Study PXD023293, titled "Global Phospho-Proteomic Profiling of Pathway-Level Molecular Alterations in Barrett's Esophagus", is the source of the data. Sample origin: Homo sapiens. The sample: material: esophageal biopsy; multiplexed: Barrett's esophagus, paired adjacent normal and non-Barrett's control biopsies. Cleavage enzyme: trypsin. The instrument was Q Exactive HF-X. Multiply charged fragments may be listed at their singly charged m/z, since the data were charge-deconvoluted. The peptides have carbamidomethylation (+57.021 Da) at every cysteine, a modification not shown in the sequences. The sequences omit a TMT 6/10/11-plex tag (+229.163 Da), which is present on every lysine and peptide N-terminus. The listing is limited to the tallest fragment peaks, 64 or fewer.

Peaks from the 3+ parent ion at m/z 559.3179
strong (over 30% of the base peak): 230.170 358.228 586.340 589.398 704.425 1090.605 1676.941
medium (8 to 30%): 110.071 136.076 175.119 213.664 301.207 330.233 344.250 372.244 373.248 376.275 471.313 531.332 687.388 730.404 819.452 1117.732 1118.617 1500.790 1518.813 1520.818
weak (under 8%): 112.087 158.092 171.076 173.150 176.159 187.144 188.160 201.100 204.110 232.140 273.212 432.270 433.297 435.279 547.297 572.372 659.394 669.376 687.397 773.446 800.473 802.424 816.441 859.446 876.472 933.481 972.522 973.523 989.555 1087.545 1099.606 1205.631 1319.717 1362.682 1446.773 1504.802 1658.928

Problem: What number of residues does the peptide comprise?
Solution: The peptide is 11 residues long.

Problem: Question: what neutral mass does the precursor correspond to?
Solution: Evaluating 3 × (m/z − 1.00728) gives 1674.932 Da.

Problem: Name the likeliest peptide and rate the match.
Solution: QLDTLGN(+0.98)DKGR - 99%

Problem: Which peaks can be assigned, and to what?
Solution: 112.09 = imm(R-NH3), 158.09 = y1-NH3, 175.12 = y1, 230.17 = tag ion, 232.14 = y2, 330.23 = a1, 358.23 = b1, 471.31 = b2, 572.37 = y3-NH3, 586.34 = b3, 589.40 = y3, 659.39 = a4, 669.38 = b4-H2O, 687.39 = b4, 687.40 = y4-NH3, 704.43 = y4, 800.47 = b5, 802.42 = y5-NH3, 819.45 = y5, 859.45 = y6-NH3, 876.47 = y6, 972.52 = b7, 989.56 = y7, 1087.55 = b8, 1090.61 = y8, 1205.63 = y9

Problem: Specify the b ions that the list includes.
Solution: b1, b2, b3, b4, b5, b7 and b8.